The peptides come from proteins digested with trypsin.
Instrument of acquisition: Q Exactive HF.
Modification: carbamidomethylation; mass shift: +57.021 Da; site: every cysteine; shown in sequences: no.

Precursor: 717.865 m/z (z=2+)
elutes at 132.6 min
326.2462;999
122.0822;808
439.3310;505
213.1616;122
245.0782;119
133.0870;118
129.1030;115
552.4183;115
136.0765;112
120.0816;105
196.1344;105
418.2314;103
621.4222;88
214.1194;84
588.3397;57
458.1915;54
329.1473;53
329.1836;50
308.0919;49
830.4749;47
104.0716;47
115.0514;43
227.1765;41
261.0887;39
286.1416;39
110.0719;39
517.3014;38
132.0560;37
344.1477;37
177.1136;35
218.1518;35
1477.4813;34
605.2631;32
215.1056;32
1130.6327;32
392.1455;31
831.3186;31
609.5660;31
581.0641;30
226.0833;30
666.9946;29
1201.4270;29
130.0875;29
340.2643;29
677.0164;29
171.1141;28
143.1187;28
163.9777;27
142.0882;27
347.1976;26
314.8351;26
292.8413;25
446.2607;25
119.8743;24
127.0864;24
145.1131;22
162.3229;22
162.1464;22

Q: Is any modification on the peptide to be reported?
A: Yes, it has carbamylation on the N-terminus.

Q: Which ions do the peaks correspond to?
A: 218.1518 y2; 347.1976 y3; 418.2314 y4; 517.3014 y5; 588.3397 y6; 830.4749 y8; 115.0514 b1; 214.1194 b2; 329.1473 b3; 458.1915 b4; 605.2631 b5; 129.1030 y1-H2O; 130.0875 y1-NH3; 329.1836 y3-H2O; 120.0816 imm F

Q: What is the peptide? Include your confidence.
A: [Carbamyl]-AVDEFLEAVAEAK
Probability correct: 0.90
Close rivals: nothing close